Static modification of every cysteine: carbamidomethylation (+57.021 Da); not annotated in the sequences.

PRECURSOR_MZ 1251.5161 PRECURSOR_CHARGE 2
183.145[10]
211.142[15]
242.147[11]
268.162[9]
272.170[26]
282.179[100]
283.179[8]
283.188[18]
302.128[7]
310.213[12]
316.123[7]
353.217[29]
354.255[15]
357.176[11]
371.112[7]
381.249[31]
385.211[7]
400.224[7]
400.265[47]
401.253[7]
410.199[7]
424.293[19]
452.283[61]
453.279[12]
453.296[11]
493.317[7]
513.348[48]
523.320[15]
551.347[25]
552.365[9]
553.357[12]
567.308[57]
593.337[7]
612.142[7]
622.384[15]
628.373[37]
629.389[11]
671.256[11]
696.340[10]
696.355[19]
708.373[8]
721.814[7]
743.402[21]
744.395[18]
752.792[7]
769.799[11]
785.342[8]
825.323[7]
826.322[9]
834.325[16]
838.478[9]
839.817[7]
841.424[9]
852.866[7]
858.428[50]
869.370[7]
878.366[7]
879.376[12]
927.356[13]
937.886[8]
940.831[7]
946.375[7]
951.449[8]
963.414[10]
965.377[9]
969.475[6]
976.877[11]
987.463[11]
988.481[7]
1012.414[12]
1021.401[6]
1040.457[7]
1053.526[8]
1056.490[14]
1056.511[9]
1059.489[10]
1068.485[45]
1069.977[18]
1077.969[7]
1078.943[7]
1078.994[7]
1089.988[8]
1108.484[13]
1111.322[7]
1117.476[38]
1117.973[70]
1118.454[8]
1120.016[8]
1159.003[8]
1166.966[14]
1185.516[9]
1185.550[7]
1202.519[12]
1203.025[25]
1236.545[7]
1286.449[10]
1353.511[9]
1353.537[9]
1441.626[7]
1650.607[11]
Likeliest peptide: AVPIAVADEGES(+79.97)ES(+79.97)EDDDLKPR - very high, 99%
PTMs: phosphorylation on S12 and phosphorylation on S14; Theoretical neutral mass: 2501.0248 Da; Explained intensity: 53%; Bond coverage: 12 of 21; Protein match: Ubiquitin carboxyl-terminal hydrolase 20 (USP20, Q9Y2K6); Protein's organism: Homo sapiens; Neutral mass: 2501.018 Da; Stretches of unproven order: A1-P3, D8-S14, P21-R22
Fragment assignments:
| m/z | ion |
|---|---|
| 242.147 | internal AVA |
| 268.162 | b3 |
| 272.170 | y2 |
| 282.179 | internal PIA |
| 310.213 | internal VPI |
| 357.176 | internal AVAD |
| 381.249 | b4 |
| 400.265 | y3 |
| 452.283 | b5 |
| 513.348 | y4 |
| 551.347 | b6 |
| 567.308 | internal PIAVAD |
| 622.384 | b7 |
| 628.373 | y5 |
| 743.402 | y6 |
| 769.799 | y13-H3PO4++ |
| 834.325 | y14-H3PO4++ |
| 858.428 | y7 |
| 927.356 | y16-H3PO4++ |
| 940.831 | y15++ |
| 976.877 | y17-H3PO4++ |
| 987.463 | y8 |
| 1012.414 | y18-H3PO4++ |
| 1056.490 | y9-H3PO4 |
| 1117.476 | y20-H3PO4++ |
| 1117.973 | y20-H3PO4++ M+1 |
| 1185.516 | y10-H3PO4 |
| 1202.519 | p-H3PO4++ |
| 1203.025 | p-H3PO4++ M+1 |

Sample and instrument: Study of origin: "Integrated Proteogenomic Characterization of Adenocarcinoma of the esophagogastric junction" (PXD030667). The sample material stems from Homo sapiens. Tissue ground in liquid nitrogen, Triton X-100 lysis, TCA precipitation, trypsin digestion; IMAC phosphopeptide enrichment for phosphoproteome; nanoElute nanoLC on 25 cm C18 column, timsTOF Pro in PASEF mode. Proteins were subjected to digestion with trypsin.